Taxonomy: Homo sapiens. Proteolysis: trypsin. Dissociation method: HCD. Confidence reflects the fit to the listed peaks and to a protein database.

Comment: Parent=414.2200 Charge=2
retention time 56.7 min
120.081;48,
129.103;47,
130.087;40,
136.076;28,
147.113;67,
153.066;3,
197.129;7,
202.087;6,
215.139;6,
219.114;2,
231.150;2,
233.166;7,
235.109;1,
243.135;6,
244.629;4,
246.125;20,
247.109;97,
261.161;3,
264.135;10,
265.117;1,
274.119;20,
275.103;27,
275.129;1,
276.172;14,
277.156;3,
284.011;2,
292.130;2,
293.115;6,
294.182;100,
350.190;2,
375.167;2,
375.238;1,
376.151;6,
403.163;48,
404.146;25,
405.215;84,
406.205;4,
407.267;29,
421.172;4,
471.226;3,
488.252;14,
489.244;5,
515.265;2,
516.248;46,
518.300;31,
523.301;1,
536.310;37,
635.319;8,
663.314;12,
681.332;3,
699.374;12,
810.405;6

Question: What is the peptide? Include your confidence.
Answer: QYEIFK, very likely, 95%

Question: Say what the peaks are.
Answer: 120.081 -> imm(F); 129.103 -> y1-H2O; 130.087 -> y1-NH3; 136.076 -> imm(Y); 147.113 -> y1; 215.139 -> int(EI-CO); 233.166 -> int(IF-CO); 243.135 -> int(EI); 261.161 -> int(IF); 264.135 -> a2; 265.117 -> int(YE-CO); 274.119 -> b2-H2O; 275.103 -> b2-NH3; 276.172 -> y2-H2O; 277.156 -> y2-NH3; 292.130 -> b2; 293.115 -> int(YE); 294.182 -> y2; 350.190 -> y5^2; 403.163 -> b3-H2O; 404.146 -> b3-NH3; 405.215 -> parent-H2O^2; 407.267 -> y3; 421.172 -> b3; 516.248 -> b4-H2O; 518.300 -> y4-H2O; 536.310 -> y4; 663.314 -> b5-H2O; 681.332 -> b5; 699.374 -> y5

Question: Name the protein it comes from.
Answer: Pancreatic triacylglycerol lipase (PNLIP, P16233), residues 385 to 390; number of other genes with the same peptide: 2.

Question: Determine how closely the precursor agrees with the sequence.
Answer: Calc. m/z 414.2185, error +3.6 ppm.

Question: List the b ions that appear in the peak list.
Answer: b2, b3 and b5.